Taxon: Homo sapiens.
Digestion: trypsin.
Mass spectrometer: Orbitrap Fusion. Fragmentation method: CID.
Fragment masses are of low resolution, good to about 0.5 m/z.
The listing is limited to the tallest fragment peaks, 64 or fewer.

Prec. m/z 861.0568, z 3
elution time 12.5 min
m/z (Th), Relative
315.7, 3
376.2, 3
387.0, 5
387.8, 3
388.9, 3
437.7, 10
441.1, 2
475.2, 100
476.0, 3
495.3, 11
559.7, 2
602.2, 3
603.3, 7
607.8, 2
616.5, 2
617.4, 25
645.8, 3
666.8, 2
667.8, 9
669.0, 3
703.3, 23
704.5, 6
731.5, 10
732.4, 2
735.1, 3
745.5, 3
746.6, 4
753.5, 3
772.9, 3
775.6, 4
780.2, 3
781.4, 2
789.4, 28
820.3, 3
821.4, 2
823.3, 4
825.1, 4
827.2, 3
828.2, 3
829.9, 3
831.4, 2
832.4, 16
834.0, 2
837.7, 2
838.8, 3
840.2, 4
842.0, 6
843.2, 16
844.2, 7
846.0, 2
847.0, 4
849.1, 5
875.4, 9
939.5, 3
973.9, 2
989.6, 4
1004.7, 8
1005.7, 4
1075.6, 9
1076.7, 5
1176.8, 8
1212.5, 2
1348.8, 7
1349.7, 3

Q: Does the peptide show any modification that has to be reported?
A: Yes (a TMT 6/10/11-plex tag on the N-terminus, acetylation on K19 and a TMT 6/10/11-plex tag on K20).

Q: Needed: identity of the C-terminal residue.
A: Lysine (K).

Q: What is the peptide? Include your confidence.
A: [+229.1629]-ERDEDDEDGDGDGDGATGK[+42.0106]K[+229.1629]
Estimated probability: 99%

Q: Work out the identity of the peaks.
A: 376.2 = y1 | 437.7 = b5²⁺ | 495.3 = b6²⁺ | 617.4 = b8²⁺ | 703.3 = b10²⁺ | 731.5 = a4 | 775.6 = y5 | 789.4 = b12²⁺ | 832.4 = y6 | 875.4 = b14²⁺ | 939.5 = b16²⁺ | 989.6 = b6 | 1004.7 = y8 | 1005.7 = y8+i | 1176.8 = y10 | 1348.8 = y12 | 1349.7 = y12+i

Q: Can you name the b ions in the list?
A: b5, b6, b8, b10, b12, b14 and b16.

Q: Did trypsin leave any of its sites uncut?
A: Yes; the enzyme missed 1, after R2.

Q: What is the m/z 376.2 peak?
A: It is y1 at m/z 376.2: the last residue (K), charge 1+.

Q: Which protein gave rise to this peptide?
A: Methionine aminopeptidase 2 (METAP2, P50579), residues 80 to 99.